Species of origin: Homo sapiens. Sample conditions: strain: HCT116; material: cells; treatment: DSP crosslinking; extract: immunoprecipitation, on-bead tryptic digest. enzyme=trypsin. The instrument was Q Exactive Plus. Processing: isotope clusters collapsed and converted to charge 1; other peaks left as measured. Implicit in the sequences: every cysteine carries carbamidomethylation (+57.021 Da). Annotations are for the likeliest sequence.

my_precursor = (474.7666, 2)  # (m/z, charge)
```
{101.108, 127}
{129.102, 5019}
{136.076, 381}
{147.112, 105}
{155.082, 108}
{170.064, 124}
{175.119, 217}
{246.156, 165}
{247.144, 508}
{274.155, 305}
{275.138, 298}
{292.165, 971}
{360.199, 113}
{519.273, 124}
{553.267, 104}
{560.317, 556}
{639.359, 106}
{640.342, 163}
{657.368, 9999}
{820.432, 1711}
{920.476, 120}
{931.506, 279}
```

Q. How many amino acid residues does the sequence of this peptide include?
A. Residue count: 8.

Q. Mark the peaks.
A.
  175.119 y1 +R
  360.199 y3 +AN
  560.317 y5 +SL
  657.368 y6 +P
  820.432 y7 +Y
  292.165 b2 +KY
  639.359 y6-H2O
  640.342 y6-NH3
  274.155 b2-H2O
  275.138 b2-NH3
  101.108 a1
  136.076 immonium Y

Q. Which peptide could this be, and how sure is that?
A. {"KYPSLANR": 0.98}